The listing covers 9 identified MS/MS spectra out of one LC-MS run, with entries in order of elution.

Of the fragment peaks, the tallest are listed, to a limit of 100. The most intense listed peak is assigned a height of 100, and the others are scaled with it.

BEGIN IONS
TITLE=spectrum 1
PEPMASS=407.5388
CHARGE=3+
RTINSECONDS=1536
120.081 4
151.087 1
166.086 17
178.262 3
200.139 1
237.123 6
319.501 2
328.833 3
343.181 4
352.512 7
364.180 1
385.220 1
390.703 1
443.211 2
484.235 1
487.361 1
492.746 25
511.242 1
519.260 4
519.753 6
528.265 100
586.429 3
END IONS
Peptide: AERDGKNNVAF
Assignment confidence: highly likely
Calculated mass: 1219.5945 Da; Error: +0.0 ppm; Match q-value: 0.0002; Neutral mass: 1219.595 Da
Fragment matches: 528.265 -> b10(2+) | 492.746 -> b9(2+) | 166.086 -> y1 | 519.753 -> b10-17(2+) | 237.123 -> y2 | 120.081 -> imm. F | 519.260 -> b10-18(2+) | 443.211 -> b8(2+) | 484.235 -> b9-17(2+)

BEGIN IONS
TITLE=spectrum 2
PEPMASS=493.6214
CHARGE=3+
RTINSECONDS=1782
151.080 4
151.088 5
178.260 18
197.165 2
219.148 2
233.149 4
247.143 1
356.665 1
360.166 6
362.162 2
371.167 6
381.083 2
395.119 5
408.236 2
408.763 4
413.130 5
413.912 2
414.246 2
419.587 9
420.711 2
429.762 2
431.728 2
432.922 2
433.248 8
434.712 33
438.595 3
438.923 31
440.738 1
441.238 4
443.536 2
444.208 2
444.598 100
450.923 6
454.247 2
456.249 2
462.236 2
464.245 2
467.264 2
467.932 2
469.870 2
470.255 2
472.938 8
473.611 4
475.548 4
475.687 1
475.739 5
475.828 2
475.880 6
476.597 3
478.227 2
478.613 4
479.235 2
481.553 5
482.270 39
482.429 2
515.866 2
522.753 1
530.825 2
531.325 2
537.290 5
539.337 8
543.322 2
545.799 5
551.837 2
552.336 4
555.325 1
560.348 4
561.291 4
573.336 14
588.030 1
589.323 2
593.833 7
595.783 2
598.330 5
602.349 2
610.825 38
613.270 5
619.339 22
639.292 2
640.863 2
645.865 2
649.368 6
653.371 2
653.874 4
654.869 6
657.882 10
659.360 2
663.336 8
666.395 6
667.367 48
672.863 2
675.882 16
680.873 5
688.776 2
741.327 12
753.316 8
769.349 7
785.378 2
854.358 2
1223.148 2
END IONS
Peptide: KIVYRRFRHGF
Assignment confidence: highly likely
Calculated mass: 1477.8419 Da; Error: +0.3 ppm; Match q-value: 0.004; Neutral mass: 1477.842 Da
Fragment matches: 667.367 -> y10-17(2+) | 610.825 -> y9-17(2+) | 619.339 -> y9(2+) | 675.882 -> y10(2+) | 663.336 -> y5 | 450.923 -> y10(3+) | 360.166 -> y3 | 408.763 -> b6(2+) | 441.238 -> int FRH | 560.348 -> b8(2+) | 561.291 -> y8-17(2+) | 551.837 -> b8-17(2+)

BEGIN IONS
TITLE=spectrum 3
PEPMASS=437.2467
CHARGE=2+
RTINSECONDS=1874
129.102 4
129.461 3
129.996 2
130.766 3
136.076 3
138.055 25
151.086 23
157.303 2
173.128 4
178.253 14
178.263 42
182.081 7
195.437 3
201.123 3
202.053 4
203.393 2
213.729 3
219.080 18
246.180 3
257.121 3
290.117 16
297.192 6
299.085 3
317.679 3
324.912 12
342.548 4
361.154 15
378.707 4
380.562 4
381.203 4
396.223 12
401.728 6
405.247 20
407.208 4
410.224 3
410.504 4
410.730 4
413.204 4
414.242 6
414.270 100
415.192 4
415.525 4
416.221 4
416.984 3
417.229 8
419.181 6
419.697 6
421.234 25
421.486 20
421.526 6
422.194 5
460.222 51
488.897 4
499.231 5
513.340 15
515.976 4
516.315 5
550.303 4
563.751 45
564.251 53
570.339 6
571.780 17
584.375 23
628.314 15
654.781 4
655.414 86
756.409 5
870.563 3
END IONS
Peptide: AM(+15.99)AAVPAKV
Assignment confidence: almost certain
Calculated mass: 872.4790 Da; Error: -0.1 ppm; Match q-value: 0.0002; Neutral mass: 872.479 Da
Fragment matches: 414.270 -> y4 | 655.414 -> y7 | 460.222 -> b5 | 584.375 -> y6 | 405.247 -> p-64(2+) | 219.080 -> b2 | 290.117 -> b3 | 513.340 -> y5 | 361.154 -> b4 | 628.314 -> b7 | 396.223 -> b5-64 | 401.728 -> y8(2+) | 297.192 -> int PAK | 756.409 -> b8 | 378.707 -> b8(2+) | 246.180 -> y2

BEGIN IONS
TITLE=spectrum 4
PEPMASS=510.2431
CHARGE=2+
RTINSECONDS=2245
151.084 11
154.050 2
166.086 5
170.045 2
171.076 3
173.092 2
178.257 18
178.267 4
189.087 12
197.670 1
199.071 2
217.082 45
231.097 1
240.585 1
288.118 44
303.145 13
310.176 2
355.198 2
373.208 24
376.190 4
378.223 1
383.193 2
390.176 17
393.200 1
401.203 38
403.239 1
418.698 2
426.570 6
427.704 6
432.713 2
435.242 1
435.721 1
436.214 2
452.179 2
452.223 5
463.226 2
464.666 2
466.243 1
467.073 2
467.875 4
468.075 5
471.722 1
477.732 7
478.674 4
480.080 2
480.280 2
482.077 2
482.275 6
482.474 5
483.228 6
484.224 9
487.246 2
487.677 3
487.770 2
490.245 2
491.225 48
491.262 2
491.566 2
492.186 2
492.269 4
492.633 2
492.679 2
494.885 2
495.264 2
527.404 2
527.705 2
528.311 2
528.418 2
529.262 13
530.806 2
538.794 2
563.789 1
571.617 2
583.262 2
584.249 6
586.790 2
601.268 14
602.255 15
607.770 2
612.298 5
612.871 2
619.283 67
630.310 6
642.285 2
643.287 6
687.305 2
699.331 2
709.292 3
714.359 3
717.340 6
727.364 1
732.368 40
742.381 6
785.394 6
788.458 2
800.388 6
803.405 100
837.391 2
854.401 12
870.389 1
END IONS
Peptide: SEAIQTSHF
Assignment confidence: almost certain
Calculated mass: 1018.4720 Da; Error: -0.3 ppm; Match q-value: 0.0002; Neutral mass: 1018.472 Da
Fragment matches: 803.405 -> y7 | 619.283 -> y5 | 491.225 -> y4 | 217.082 -> b2 | 288.118 -> b3 | 732.368 -> y6 | 401.203 -> b4 | 373.208 -> a4 | 390.176 -> y3 | 602.255 -> y5-17 | 601.268 -> y5-18 | 529.262 -> b5 | 303.145 -> y2 | 189.087 -> a2 | 854.401 -> b8 | 785.394 -> y7-18 | 717.340 -> b7 | 630.310 -> b6 | 427.704 -> b8(2+) | 612.298 -> b6-18 | 166.086 -> y1 | 714.359 -> y6-18 | 418.698 -> b8-18(2+) | 383.193 -> b4-18 | 699.331 -> b7-18 | 199.071 -> b2-18 | 393.200 -> y7-18(2+)

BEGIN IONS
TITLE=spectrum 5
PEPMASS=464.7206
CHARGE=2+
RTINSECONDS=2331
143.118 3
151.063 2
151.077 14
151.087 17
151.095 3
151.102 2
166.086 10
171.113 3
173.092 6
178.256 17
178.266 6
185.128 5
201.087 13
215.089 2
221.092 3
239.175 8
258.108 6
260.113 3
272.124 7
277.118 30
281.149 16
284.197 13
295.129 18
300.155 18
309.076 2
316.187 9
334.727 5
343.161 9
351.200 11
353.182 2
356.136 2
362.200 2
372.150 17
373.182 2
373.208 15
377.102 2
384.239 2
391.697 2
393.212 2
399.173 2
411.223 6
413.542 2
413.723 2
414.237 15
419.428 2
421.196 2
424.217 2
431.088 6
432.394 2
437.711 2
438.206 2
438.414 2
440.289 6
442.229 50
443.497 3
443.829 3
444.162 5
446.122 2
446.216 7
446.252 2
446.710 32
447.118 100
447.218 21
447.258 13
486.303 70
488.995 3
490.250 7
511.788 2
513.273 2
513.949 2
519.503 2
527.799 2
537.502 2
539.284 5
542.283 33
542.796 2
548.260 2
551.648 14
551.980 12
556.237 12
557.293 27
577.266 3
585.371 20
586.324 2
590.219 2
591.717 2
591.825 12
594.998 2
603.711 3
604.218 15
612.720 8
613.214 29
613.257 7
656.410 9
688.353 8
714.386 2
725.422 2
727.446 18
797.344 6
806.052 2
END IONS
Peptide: QENPSGPSL
Assignment confidence: highly likely
Calculated mass: 927.4298 Da; Error: -3.4 ppm; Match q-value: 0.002; Neutral mass: 927.427 Da
Fragment matches: 442.229 -> y5-18 | 557.293 -> y6 | 372.150 -> b3 | 373.208 -> y4 | 556.237 -> b5 | 316.187 -> y3 | 613.257 -> b6 | 258.108 -> b2 | 797.344 -> b8 | 539.284 -> y6-18

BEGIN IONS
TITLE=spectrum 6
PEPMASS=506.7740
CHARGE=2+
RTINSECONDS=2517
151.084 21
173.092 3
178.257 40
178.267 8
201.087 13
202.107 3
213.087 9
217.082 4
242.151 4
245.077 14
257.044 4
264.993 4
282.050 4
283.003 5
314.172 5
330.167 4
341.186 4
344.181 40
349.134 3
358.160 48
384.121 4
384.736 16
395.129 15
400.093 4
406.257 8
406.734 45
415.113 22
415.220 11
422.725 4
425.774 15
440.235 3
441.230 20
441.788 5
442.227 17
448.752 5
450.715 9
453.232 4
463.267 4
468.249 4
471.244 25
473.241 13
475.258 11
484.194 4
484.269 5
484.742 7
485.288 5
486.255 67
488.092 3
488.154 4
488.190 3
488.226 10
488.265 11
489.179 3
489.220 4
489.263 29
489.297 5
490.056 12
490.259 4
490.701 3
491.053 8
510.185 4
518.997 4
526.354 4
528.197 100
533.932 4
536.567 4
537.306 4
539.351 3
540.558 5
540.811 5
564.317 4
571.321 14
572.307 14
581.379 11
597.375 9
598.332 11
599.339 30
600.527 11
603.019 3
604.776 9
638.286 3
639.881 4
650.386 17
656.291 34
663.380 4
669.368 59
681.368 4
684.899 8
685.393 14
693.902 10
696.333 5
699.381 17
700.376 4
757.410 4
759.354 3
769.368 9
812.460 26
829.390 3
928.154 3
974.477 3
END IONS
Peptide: AELQRAPDL
Assignment confidence: almost certain
Calculated mass: 1011.5349 Da; Error: -1.4 ppm; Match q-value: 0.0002; Neutral mass: 1011.533 Da
Fragment matches: 669.368 -> b6 | 406.734 -> y7(2+) | 344.181 -> y3 | 812.460 -> y7 | 441.230 -> b8(2+) | 442.227 -> b4 | 699.381 -> y6 | 571.321 -> y5 | 201.087 -> b2 | 415.220 -> y4 | 598.332 -> b5 | 314.172 -> b3 | 341.186 -> y6-18(2+) | 681.368 -> y6-18 | 173.092 -> a2

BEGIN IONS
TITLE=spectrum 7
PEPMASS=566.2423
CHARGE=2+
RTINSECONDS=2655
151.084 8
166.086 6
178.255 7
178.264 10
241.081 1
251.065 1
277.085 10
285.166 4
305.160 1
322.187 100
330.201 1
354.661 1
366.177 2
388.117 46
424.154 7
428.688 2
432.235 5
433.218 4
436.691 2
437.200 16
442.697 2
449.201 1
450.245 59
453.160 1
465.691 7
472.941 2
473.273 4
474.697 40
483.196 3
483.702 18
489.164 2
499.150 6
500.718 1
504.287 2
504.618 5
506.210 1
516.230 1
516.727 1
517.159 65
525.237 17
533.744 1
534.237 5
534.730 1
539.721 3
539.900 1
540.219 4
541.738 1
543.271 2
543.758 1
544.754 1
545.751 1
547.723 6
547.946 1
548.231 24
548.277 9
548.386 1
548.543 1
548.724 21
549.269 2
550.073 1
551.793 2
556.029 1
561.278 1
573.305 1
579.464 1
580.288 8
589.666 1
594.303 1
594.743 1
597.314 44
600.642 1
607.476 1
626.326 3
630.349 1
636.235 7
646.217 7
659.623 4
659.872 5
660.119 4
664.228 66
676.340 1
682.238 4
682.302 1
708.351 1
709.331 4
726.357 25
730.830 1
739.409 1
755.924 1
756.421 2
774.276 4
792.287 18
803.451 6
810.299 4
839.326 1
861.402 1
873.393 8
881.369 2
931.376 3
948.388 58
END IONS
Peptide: EEM(+15.99)EFQRF
Assignment confidence: almost certain
Calculated mass: 1130.4703 Da; Error: -0.2 ppm; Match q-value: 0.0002; Neutral mass: 1130.470 Da
Fragment matches: 322.187 -> y2 | 664.228 -> b5-18 | 517.159 -> b4-18 | 450.245 -> y3 | 948.388 -> b7-18 | 388.117 -> b3-18 | 597.314 -> y4 | 474.697 -> b7-18(2+) | 726.357 -> y5 | 483.702 -> b7(2+) | 792.287 -> b6-18 | 437.200 -> y6(2+) | 277.085 -> int EM(+15.99) | 873.393 -> y6 | 580.288 -> y4-17 | 424.154 -> int M(+15.99)EF | 166.086 -> y1 | 432.235 -> y3-18 | 810.299 -> b6 | 285.166 -> int QR | 709.331 -> y5-17 | 682.238 -> b5 | 433.218 -> y3-17 | 428.688 -> y6-17(2+) | 708.351 -> y5-18 | 561.278 -> int EFQR | 305.160 -> y2-17 | 241.081 -> b2-18

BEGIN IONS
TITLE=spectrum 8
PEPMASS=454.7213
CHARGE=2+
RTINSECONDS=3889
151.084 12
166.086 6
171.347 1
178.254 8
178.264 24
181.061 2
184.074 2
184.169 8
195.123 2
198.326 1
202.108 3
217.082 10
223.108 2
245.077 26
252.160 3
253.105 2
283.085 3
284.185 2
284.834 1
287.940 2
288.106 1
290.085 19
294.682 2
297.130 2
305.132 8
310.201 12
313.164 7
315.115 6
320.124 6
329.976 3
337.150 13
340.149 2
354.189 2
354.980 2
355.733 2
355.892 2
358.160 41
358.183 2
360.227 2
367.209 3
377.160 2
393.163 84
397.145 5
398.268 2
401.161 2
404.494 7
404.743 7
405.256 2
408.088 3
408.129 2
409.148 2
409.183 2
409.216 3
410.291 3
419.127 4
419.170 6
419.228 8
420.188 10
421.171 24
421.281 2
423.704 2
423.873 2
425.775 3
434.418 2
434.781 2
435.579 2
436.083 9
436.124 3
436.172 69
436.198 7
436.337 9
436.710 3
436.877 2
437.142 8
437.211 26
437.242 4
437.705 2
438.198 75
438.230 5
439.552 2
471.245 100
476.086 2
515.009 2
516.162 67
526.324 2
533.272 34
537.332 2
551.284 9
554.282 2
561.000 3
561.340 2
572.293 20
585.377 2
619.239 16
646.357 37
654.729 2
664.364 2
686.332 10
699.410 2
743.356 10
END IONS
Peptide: DEIITNGF
Assignment confidence: almost certain
Calculated mass: 907.4287 Da; Error: -0.7 ppm; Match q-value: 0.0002; Neutral mass: 907.428 Da
Fragment matches: 471.245 -> b4 | 438.198 -> y4 | 358.160 -> b3 | 646.357 -> y6-18 | 533.272 -> y5-18 | 245.077 -> b2 | 421.171 -> y4-17 | 572.293 -> b5 | 337.150 -> y3 | 743.356 -> b7 | 217.082 -> a2 | 420.188 -> y4-18 | 686.332 -> b6 | 551.284 -> y5 | 166.086 -> y1 | 320.124 -> y3-17 | 664.364 -> y6 | 340.149 -> b3-18 | 223.108 -> y2 | 554.282 -> b5-18

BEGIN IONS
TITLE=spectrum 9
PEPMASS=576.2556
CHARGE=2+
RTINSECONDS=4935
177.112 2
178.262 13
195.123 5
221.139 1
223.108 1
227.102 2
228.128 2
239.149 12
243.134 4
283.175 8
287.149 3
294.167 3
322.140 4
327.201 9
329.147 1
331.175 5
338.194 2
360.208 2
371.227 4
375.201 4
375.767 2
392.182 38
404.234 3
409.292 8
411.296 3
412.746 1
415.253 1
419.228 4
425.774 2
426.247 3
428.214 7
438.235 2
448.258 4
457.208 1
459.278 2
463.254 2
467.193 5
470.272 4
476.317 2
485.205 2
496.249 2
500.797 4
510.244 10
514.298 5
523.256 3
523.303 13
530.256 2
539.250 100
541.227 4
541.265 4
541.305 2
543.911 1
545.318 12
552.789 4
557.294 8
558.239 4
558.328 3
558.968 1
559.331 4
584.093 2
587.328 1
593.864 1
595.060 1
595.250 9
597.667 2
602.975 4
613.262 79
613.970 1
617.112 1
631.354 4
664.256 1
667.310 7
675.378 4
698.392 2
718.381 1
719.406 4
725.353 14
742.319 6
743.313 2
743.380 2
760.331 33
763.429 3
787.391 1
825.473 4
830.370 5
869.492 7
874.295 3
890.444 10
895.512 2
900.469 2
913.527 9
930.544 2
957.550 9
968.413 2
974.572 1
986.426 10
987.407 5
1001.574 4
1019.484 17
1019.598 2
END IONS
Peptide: GYTYQFPEF
Assignment confidence: almost certain
Calculated mass: 1150.4971 Da; Error: -0.4 ppm; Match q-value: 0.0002; Neutral mass: 1150.497 Da
Fragment matches: 539.250 -> y4 | 613.262 -> b5 | 392.182 -> y3 | 760.331 -> b6 | 986.426 -> b8 | 595.250 -> b5-18 | 667.310 -> y5 | 742.319 -> b6-18 | 830.370 -> y6 | 467.193 -> b4-18 | 322.140 -> b3 | 968.413 -> b8-18 | 485.205 -> b4 | 227.102 -> int PE | 457.208 -> a4

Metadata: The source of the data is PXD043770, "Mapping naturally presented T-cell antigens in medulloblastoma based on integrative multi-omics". The sample under study is from Homo sapiens. Conditions of this sample: material: brain tumor tissue; clinical group: medulloblastoma; extract: HLA class I immunoprecipitation (W6/32). Proteolytic digestion was not part of the sample preparation. Measured on Orbitrap Fusion Lumos (CID).